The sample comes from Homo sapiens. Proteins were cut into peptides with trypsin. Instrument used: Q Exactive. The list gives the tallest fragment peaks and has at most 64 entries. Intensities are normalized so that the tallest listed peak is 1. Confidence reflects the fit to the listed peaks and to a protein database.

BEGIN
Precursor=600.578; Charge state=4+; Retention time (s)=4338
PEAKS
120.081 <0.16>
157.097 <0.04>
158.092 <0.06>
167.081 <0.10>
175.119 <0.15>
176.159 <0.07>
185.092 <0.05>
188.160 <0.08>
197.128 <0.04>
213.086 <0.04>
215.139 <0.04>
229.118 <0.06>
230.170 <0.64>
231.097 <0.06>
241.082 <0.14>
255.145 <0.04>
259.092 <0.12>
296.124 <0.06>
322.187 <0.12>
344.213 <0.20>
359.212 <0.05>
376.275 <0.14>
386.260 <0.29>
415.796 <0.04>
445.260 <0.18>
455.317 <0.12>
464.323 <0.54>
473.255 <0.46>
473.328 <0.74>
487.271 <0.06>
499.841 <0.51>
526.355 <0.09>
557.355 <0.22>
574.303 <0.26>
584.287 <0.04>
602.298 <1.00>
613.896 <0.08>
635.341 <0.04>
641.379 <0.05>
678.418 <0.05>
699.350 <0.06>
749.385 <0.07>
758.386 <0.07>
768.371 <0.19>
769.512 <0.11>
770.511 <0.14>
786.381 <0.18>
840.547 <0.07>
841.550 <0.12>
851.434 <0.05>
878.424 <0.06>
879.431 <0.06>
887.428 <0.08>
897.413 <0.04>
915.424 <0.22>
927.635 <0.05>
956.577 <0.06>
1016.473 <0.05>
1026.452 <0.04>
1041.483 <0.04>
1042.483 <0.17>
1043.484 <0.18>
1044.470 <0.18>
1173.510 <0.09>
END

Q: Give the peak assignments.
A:
157.10	PS-CO internal
167.08	PS-H2O internal
185.09	PS internal
229.12	ID internal
230.17	tag ion
231.10	EE-CO internal
241.08	EE-H2O internal
259.09	EE internal
344.21	b1+
376.28	y1+
415.80	y3++
445.26	a2+
455.32	y2-H2O+
464.32	y4++
473.26	b2+
473.33	y2+
499.84	y5++
526.36	APK[+229.1629] internal
557.36	y6++
574.30	a3+
584.29	b3-H2O+
602.30	b3+
613.90	y7++
641.38	DAPK[+229.1629] internal
678.42	y8++
699.35	b4+
758.39	a5+
768.37	b5-H2O+
786.38	b5+
887.43	a6+
897.41	b6-H2O+
915.42	b6+
927.64	y4+
1016.47	a7+
1026.45	b7-H2O+
1044.47	b7+
1173.51	b8+

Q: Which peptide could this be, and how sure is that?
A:
1) [+229.1629]-NEEPSEEEIDAPK[+229.1629]PK[+229.1629] [secure, 99%]

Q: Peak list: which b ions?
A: b1, b2, b3, b4, b5, b6, b7 and b8.

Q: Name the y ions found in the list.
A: y1, y2, y3, y4, y5, y6, y7 and y8.

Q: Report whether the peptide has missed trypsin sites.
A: There are none.